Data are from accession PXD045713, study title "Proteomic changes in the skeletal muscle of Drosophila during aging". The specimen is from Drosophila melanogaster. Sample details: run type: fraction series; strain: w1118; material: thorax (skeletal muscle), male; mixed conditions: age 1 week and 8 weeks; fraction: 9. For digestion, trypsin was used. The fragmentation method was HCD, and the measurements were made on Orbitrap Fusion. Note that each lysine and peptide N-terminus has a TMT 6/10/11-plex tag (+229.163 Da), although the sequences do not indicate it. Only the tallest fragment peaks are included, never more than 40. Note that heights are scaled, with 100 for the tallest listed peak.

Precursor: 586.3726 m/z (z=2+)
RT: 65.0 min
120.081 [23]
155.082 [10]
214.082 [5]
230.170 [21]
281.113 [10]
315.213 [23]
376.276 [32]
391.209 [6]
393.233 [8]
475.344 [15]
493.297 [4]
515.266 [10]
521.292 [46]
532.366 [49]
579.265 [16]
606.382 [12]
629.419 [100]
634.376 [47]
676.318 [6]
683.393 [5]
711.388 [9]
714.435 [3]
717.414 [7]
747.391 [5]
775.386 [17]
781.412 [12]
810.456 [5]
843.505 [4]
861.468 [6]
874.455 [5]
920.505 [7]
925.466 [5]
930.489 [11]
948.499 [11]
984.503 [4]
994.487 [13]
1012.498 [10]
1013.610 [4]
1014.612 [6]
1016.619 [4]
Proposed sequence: VLSQGLGLR
Chance of being right: 0.90
Other contenders: -
Elemental formula: C49[13C]4H95N14[15N]O14
Monoisotopic mass: 1170.7287 Da
Error: +1.6 ppm
Bonds covered: 2 of 8
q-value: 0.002
Taxon: Drosophila melanogaster
Neutral mass: 1170.731 Da
Explained peaks: cleaved tag (230.170); b5 (714.435); y8 (843.505)